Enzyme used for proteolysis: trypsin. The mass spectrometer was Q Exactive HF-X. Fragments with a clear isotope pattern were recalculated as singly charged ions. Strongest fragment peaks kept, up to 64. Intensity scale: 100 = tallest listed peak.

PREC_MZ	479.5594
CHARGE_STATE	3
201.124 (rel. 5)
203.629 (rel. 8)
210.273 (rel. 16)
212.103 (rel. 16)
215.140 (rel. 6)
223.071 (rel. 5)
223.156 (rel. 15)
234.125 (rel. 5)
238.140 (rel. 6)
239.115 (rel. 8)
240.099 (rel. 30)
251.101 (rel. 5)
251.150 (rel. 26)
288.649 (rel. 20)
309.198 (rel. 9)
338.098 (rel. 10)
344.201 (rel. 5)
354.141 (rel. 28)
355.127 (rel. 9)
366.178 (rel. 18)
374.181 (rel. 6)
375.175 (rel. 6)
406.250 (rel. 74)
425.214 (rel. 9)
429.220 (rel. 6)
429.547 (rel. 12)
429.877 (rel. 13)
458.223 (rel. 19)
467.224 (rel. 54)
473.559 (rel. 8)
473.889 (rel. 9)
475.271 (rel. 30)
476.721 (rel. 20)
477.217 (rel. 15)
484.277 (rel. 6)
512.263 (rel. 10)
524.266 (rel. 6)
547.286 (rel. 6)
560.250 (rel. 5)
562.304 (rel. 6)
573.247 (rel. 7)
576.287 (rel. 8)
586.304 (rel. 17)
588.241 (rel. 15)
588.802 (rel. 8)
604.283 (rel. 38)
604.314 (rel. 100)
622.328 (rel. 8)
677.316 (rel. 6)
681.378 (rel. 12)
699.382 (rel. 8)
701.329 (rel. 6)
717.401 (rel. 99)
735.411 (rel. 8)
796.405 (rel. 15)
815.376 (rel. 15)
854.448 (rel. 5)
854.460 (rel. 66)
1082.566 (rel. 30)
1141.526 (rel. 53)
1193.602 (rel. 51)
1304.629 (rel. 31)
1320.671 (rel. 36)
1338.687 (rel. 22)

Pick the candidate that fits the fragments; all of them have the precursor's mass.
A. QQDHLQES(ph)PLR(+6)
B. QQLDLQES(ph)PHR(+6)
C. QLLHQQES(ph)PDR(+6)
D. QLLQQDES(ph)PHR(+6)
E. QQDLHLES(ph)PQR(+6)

E
Totals of matched b and y ions: 1 for A, 1 for B, 1 for C, 0 for D and 6 for E.

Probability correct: 99%
Assigned peaks: y_5-H3PO4 at 604.314 | y_6-H3PO4 at 717.401 | y_3 at 406.250 | y_7-H3PO4 at 854.460 | b_4-H2O at 467.224 | b_5-H2O at 604.283 | y_4-H3PO4 at 475.271 | y_9-H3PO4 at 1082.566 | b_2-NH3 at 240.099 | b_3-H2O at 354.141 | int(LH) at 251.150 | y_7++ at 476.721 | int(DLH) at 366.178 | y_6 at 815.376 | int(LH-CO) at 223.156 | y_2 at 309.198 | p-H2O+++ isotope at 473.889 | b_3-NH3 at 355.127 | y_3++ at 203.629 | b_2-H2O at 239.115 | p-H2O+++ at 473.559 | y_4 at 573.247 | y_8-H3PO4++ at 484.277 | y_4-H3PO4++ at 238.140